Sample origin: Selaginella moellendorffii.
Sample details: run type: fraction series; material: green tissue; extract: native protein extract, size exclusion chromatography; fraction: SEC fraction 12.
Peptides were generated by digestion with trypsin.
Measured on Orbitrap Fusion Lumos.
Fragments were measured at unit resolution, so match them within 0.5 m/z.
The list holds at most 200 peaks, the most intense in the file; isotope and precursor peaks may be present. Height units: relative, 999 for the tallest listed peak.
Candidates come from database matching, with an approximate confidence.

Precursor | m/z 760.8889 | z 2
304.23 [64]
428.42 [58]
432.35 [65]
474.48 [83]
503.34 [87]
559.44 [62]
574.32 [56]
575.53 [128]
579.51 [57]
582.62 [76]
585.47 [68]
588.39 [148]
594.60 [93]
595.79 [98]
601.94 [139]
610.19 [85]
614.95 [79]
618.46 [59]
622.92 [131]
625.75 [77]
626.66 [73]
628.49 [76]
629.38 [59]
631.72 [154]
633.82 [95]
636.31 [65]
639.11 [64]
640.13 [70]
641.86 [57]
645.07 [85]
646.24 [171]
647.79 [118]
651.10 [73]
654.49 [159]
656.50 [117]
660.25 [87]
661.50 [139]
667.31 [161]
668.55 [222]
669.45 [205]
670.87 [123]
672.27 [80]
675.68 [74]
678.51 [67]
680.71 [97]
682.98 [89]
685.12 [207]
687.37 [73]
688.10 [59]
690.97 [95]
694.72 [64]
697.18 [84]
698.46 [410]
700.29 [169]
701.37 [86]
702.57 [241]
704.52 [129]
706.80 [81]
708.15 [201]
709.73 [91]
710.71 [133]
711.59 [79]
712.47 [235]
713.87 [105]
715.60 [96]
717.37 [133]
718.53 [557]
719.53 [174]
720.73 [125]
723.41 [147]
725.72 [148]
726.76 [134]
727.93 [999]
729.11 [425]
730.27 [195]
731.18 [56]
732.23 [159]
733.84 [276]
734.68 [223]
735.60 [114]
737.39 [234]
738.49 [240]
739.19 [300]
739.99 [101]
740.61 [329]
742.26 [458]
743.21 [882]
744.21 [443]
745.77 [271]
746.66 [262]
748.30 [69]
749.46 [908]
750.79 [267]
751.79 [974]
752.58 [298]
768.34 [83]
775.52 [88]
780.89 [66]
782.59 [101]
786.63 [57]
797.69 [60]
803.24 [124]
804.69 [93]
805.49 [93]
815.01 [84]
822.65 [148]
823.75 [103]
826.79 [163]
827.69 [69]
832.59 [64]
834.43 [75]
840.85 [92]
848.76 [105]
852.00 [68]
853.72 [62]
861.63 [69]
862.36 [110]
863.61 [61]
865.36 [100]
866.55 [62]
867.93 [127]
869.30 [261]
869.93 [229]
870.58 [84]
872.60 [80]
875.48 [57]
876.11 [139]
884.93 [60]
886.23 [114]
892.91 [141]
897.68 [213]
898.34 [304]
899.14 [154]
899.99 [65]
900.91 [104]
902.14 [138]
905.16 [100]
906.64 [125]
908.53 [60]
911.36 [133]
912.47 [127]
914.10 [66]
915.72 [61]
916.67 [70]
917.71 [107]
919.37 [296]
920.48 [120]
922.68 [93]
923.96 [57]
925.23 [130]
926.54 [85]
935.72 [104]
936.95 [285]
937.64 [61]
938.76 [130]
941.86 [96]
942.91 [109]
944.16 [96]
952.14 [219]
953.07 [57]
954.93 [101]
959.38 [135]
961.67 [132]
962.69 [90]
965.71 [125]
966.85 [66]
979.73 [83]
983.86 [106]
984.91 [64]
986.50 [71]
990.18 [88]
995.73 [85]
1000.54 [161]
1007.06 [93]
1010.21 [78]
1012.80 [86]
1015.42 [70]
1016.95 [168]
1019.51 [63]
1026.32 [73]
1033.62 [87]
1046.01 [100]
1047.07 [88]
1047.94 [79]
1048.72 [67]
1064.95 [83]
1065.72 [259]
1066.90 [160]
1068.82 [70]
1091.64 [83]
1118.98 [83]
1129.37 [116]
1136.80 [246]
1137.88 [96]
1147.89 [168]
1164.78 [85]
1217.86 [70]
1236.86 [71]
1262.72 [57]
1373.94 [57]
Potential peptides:
1. LASLAENSFNAVER: highly likely, 90%
Modifications: none
Molecular formula: C65H105N19O23
Monoisotopic mass: 1519.7631 Da
Share of listed intensity explained: 12%
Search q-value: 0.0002
Precursor neutral mass: 1519.763 Da
Stretches of unproven order: L1-L4, A11-V12, E13-R14
Fragment matches: y2 304.23; a5 428.42; y4 474.48; b6 585.47; y5 588.39; y6-17 718.53; y6-17+i 719.53; precursor-18^2 751.79; b8 786.63; y7 822.65; b9-18 915.72; b9-17 916.67; y9 1065.72; y9+i 1066.90; y10 1136.80; y10+i 1137.88; b12 1217.86